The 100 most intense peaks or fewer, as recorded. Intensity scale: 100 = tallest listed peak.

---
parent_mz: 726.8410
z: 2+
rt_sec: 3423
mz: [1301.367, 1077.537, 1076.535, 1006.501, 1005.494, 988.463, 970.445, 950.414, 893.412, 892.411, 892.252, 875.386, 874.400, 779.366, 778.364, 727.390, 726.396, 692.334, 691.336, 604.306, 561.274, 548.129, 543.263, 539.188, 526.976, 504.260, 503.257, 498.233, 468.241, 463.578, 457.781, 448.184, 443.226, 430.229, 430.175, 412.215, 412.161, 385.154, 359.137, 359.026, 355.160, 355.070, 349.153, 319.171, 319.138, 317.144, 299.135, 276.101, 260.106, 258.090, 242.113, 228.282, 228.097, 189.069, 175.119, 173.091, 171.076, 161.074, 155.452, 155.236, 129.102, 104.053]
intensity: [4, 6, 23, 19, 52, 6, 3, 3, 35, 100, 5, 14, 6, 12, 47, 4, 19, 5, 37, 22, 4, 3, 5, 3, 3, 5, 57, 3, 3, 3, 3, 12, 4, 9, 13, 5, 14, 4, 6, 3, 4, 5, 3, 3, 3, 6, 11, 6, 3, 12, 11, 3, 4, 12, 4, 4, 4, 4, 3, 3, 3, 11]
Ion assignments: 104.053 (imm M), 161.074 (a2+), 173.091 (TA internal), 175.119 (y1+), 189.069 (b2+), 242.113 (PSG internal), 258.090 (b3-H2O+), 276.101 (b3+), 317.144 (GSTA internal), 319.171 (y3+), 359.137 (b4-H2O+), 430.175 (b5-H2O+), 448.184 (b5+), 503.257 (y5+), 504.260 (y5+ isotope), 543.263 (b6-H2O+), 561.274 (b6+), 604.306 (y6+), 691.336 (y7+), 692.334 (y7+ isotope), 778.364 (y8+), 779.366 (y8+ isotope), 874.400 (y9-H2O+), 875.386 (y9-NH3+), 892.411 (y9+), 893.412 (y9+ isotope), 950.414 (b10+), 988.463 (y10-NH3+), 1005.494 (y10+), 1006.501 (y10+ isotope), 1076.535 (y11+), 1077.537 (y11+ isotope)
Best match: MGSTALNSSTPSGSR, 99%
Modified residues: none | Formula: C56H97N19O24S | Mass error: -0.0 ppm | Cleavages seen: 11 of 14 | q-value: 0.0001 | Neutral mass: 1451.667 Da | Stretches of unproven order: M1-G2, P11-S12, G13-S14

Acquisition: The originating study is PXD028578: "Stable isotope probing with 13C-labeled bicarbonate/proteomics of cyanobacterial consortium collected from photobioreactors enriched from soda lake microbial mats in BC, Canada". Sample conditions: organism: cyanobacterial consortium (Candidatus Phormidium alkaliphilum with heterotrophic bacteria); material: cell pellet; treatment: 13C-bicarbonate (2% 13C); setting: stirred photobioreactor, 16:8 h light:dark. Peptides were generated by digestion with trypsin. Instrument: Q Exactive; fragmentation: HCD.